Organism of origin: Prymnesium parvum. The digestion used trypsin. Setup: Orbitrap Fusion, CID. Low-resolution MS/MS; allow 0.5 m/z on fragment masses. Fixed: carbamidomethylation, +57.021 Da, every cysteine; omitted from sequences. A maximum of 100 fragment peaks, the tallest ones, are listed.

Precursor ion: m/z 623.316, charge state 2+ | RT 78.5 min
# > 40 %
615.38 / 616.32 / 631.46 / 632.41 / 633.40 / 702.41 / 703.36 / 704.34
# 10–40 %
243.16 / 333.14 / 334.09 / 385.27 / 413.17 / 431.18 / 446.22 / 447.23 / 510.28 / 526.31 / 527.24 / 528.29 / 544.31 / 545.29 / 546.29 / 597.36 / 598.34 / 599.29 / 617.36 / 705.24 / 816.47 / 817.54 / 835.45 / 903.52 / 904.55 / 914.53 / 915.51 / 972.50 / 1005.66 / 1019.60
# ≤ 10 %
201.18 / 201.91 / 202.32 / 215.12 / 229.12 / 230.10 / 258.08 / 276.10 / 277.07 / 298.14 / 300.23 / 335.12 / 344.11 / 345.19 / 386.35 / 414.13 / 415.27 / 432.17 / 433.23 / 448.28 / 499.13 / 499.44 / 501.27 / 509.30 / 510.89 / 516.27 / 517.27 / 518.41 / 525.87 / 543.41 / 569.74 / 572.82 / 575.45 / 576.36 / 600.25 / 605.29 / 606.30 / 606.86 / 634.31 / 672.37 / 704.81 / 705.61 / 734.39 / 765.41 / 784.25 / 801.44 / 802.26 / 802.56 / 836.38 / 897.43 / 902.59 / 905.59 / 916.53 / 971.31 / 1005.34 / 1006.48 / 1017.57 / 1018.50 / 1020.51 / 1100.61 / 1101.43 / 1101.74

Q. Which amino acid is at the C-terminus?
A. K (lysine).

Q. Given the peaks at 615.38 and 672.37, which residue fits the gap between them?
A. The peaks are 56.99 apart, matching glycine (G) with residue mass 57.02.

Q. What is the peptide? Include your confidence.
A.
- DLDSIAGQIGEK: 0.99

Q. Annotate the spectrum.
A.
615.38 → b6+
702.41 → y7+
631.46 → y6+
616.32 → b6+ isotope
526.31 → b5-H2O+
544.31 → b5+
333.14 → y3+
413.17 → b4-H2O+
597.36 → b6-H2O+
431.18 → b4+
446.22 → y4+
201.18 → a2+
229.12 → b2+
344.11 → b3+
902.59 → y9+
276.10 → y2+
516.27 → a5+
672.37 → b7+
1017.57 → y10+
509.30 → y10++

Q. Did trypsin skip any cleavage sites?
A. No missed cleavages.